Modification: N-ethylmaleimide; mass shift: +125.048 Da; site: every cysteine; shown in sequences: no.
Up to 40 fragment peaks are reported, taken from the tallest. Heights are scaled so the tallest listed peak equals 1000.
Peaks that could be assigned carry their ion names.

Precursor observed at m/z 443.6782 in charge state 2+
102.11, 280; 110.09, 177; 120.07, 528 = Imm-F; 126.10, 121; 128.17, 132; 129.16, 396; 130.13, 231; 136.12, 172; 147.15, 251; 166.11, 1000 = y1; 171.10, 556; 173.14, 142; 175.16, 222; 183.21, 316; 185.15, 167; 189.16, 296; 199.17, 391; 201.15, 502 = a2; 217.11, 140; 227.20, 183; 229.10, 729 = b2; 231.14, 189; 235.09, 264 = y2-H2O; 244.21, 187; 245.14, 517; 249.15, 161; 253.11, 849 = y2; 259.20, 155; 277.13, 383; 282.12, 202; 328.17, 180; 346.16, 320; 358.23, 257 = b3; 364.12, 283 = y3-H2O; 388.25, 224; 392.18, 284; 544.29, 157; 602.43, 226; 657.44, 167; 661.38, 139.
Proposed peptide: IDEFESM(ox)
Est. probability: 0.95
Modified residues: oxidation on M7
Elemental formula: C37H55N7O16S
Precursor error: -0.8 ppm
Cleavages seen: 4 of 6
Measured neutral mass: 885.342 Da
Order not shown by the fragments: I1-D2, F4-E5

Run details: The study covers Homo sapiens and Mus musculus. Experimental condition: extract: in-gel tryptic digest. Digestion was done with trypsin. MS2 spectra: HCD, acquired on Orbitrap Fusion Lumos. Fragments were measured at unit resolution, so match them within 0.5 m/z.